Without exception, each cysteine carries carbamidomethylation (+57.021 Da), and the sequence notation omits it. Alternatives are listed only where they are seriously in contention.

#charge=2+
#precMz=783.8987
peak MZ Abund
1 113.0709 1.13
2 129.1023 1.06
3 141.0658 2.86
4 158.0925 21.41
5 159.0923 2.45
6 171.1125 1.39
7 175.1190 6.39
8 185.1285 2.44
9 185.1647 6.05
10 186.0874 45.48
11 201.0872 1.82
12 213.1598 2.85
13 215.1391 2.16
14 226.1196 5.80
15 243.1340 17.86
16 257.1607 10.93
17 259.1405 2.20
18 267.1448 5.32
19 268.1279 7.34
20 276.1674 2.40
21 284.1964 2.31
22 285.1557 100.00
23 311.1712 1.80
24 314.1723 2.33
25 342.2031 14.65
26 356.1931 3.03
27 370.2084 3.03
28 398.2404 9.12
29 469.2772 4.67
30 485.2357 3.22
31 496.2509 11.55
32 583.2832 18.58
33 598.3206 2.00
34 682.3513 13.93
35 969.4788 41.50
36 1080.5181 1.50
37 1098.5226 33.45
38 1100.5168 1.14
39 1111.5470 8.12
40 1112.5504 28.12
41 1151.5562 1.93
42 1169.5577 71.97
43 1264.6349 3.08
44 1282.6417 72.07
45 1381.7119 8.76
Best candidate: NAVIAEWTVSGYTR
Assignment confidence: 99%
Mass error: -0.6 ppm; Bonds covered: 10 of 13; Protein match: SnoaL-like domain-containing protein (NVIE_013000, A0A060HJT8); Residues the ladder does not order: N1-A2, W7-T8, G11-Y12
Fragment matches: [(158.09, "a2"), (159.09, "immonium W"), (171.11, "internal-AV"), (175.12, "y1"), (185.13, "internal-IA"), (185.16, "internal-VI-CO"), (186.09, "b2"), (201.09, "internal-AE"), (213.16, "internal-VI"), (257.16, "a3"), (259.14, "y2-NH3"), (267.14, "b3-H2O"), (268.13, "b3-NH3"), (276.17, "y2"), (284.20, "internal-AVI"), (285.16, "b3"), (314.17, "internal-IAE"), (398.24, "b4"), (469.28, "b5"), (496.25, "y4"), (583.28, "y5"), (598.32, "b6"), (682.35, "y6"), (969.48, "y8"), (1080.52, "y9-H2O"), (1098.52, "y9"), (1111.55, "b11-NH3"), (1151.56, "y10-H2O"), (1169.56, "y10"), (1264.63, "y11-H2O"), (1282.64, "y11"), (1381.71, "y12")]

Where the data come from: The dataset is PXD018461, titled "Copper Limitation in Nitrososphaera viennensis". The sample analysed here came from Nitrososphaera viennensis EN76. Recorded for this sample: strain: EN76; material: cells; treatment: copper limitation (TETA chelator); time: 13 days; extract: TRIzol protein extract. The protease here was trypsin. The peptides were measured on Q Exactive Plus. Processing: isotope clusters collapsed and converted to charge 1; other peaks left as measured.